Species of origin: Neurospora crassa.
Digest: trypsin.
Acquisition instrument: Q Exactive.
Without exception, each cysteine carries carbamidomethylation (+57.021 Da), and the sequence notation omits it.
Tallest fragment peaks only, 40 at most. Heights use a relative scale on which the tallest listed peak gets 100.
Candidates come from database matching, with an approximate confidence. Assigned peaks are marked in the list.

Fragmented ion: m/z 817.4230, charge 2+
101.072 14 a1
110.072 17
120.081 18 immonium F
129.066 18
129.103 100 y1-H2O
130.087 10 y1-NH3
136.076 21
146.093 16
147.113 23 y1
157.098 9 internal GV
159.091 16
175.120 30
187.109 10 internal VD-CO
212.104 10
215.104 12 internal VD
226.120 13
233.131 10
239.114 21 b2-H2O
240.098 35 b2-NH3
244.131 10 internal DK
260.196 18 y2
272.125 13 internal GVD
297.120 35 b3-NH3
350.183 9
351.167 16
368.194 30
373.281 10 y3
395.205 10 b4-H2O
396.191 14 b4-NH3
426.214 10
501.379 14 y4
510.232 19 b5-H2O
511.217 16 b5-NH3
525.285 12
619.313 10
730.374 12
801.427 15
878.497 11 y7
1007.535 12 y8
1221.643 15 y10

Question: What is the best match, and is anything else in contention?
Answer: QQGVDVEFDDKLLK
Estimated confidence: secure

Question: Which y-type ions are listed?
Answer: y1, y2, y3, y4, y7, y8 and y10.

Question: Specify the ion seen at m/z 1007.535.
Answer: The ion y8 accounts for m/z 1007.535: the last 8 residues (EFDDKLLK), charge 1+.